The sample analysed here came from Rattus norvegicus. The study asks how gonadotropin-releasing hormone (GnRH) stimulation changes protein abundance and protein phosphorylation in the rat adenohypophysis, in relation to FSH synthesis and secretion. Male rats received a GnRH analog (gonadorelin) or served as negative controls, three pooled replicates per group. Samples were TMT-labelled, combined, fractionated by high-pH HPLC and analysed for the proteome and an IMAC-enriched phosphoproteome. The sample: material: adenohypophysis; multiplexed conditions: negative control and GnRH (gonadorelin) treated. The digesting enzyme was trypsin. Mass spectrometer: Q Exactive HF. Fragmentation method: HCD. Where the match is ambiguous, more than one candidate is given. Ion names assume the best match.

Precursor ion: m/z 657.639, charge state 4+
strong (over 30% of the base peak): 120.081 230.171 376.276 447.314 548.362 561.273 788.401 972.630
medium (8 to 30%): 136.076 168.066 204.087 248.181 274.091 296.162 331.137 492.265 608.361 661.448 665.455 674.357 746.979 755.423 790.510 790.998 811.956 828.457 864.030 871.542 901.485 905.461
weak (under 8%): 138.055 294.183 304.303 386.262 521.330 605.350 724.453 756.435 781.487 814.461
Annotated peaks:
imm. F 120.08
imm. Y 136.08
tag ion 230.17
y1 376.28
y2 447.31
internal YK(tmt) 521.33
y3 548.36
b3 561.27
internal SYK(tmt) 608.36
y4 661.45
y8^2 665.46
b4 674.36
y9^2 746.98
y10-18^2 781.49
b5 788.40
b10^2 828.46
y11^2 864.03
b6 901.49
y7 972.63
Best candidate: (tmt)-DTDINIFSYK(tmt)PTLLTAK(tmt)
Chance of being right: 0.99
Alternatives: n/a
Modified residues: a TMT 6/10/11-plex tag on the N-terminus, a TMT 6/10/11-plex tag on K10 and a TMT 6/10/11-plex tag on K17
Formula: C113[13C]12H202N23[15N]3O34
Calculated mass: 2626.5190 Da
Matched intensity: 70%
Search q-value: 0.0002
Source protein: Cap-specific mRNA (nucleoside-2'-O-)-methyltransferase 1 (Cmtr1, Q5U2Z5)
Location: 563-579
Organism: Rattus norvegicus
Observed mass: 2626.527 Da
Order not shown by the fragments: D1-D3, F7-S8, P11-L13